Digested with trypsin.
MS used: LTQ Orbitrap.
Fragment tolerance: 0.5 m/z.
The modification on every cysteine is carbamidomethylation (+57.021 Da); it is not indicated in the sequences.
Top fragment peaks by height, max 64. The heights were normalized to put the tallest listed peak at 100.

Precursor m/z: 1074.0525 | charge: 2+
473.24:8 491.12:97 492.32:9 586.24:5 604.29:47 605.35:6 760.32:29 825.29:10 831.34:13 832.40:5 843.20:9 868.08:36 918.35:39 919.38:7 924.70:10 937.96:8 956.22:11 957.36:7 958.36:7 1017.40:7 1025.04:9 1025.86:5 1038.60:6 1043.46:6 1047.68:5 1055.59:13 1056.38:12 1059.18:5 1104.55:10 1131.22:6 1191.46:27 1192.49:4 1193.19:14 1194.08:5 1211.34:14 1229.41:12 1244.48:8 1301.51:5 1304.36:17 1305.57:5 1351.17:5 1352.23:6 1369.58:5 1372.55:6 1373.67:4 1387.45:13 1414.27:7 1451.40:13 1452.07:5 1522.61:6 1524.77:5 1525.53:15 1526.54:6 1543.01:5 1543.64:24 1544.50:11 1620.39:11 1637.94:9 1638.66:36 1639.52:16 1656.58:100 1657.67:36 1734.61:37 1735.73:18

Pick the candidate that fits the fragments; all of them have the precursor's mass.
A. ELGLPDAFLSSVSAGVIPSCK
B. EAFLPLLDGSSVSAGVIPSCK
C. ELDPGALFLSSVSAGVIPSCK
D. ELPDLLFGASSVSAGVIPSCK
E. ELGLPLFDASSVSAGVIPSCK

Answer A: ELGLPDAFLSSVSAGVIPSCK. Matches (b and y ions) = 22 for A, 14 for B, 17 for C, 14 for D and 19 for E.

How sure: 0.99
Peak annotations: {"y4": 491.12, "y4 isotope": 492.32, "y5-H2O": 586.24, "y5": 604.29, "y5 isotope": 605.35, "y7": 760.32, "b8-H2O": 825.29, "y8": 831.34, "y8 isotope": 832.40, "b8": 843.20, "y17++": 868.08, "y9": 918.35, "y9 isotope": 919.38, "y18++": 924.70, "b9": 956.22, "b9 isotope": 957.36, "y10": 1017.40, "b10": 1043.46, "y11": 1104.55, "y12": 1191.46, "y12 isotope": 1192.49, "b12-H2O": 1211.34, "b12": 1229.41, "y13": 1304.36, "b14-H2O": 1369.58, "b14": 1387.45, "y14": 1451.40, "y15": 1522.61, "b16-H2O": 1525.53, "b16-H2O isotope": 1526.54, "b16": 1543.64, "b16 isotope": 1544.50, "y16": 1637.94, "b17-H2O": 1638.66, "b17-H2O isotope": 1639.52, "b17": 1656.58, "b17 isotope": 1657.67, "y17": 1734.61}